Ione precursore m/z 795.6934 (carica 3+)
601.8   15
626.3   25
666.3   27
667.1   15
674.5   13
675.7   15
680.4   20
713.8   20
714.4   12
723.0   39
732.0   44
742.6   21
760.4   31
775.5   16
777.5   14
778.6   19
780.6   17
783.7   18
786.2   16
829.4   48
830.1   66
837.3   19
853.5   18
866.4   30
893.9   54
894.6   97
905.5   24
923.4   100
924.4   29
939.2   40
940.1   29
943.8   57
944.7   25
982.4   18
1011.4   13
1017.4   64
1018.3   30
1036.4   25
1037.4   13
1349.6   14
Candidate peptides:
1. HFEVLSTN[+0.9840]GDTFLGGEDFDQR 0.70
2. other 0.30
Observed mass: 2384.058 Da
Fragment matches:
  601.8 b11++
  626.3 b5+
  666.3 b12-H2O++
  675.7 b12++
  680.4 y5+
  723.0 b13-H2O++
  732.0 b13++
  760.4 b14++
  777.5 y14-H2O++
  837.3 y15++
  853.5 b16++
  866.4 y7+
  923.4 y8+
  924.4 y8+ isotope
  1036.4 y9+
  1037.4 y9+ isotope
  1349.6 b12+

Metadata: Digestion enzyme: trypsin. Fragments were measured at unit resolution, so match them within 0.5 m/z.